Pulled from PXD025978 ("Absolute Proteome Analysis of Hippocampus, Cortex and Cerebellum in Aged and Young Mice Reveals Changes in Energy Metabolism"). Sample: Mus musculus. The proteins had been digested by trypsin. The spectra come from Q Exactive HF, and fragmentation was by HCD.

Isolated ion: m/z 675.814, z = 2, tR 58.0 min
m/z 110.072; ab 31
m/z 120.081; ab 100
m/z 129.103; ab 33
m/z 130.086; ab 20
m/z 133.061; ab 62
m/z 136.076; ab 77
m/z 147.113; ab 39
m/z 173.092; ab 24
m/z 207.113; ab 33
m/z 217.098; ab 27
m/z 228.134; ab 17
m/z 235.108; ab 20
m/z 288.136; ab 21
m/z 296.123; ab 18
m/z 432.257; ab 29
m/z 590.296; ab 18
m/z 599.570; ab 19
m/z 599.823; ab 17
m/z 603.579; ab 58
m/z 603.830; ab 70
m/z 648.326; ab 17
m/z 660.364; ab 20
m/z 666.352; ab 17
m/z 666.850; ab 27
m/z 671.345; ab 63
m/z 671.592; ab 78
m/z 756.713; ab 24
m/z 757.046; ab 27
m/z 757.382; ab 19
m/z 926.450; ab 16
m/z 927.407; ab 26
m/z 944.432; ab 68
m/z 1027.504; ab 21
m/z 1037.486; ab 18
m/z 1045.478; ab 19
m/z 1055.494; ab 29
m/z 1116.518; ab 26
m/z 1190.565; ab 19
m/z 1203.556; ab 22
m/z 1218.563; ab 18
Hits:
- FSATPRYMTYN (confidence 99%)
Modified residues: none | Calculated mass: 1349.6074 Da | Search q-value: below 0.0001 | From protein: 26S proteasome regulatory subunit 7 (Psmc2, P46471) | Precursor neutral mass: 1349.613 Da | Residues whose order the peaks leave open: P5-T9
Annotated peaks: 120.081 -> immonium F; 133.061 -> y1+; 136.076 -> immonium Y; 173.092 -> internal-AT; 207.113 -> a2+; 217.098 -> b2-H2O+; 235.108 -> b2+; 288.136 -> b3-H2O+; 296.123 -> y2+; 927.407 -> y7-NH3+; 944.432 -> y7+; 1027.504 -> a9+; 1037.486 -> b9-H2O+; 1045.478 -> y8+; 1055.494 -> b9+; 1116.518 -> y9+; 1190.565 -> a10+; 1203.556 -> y10+; 1218.563 -> b10+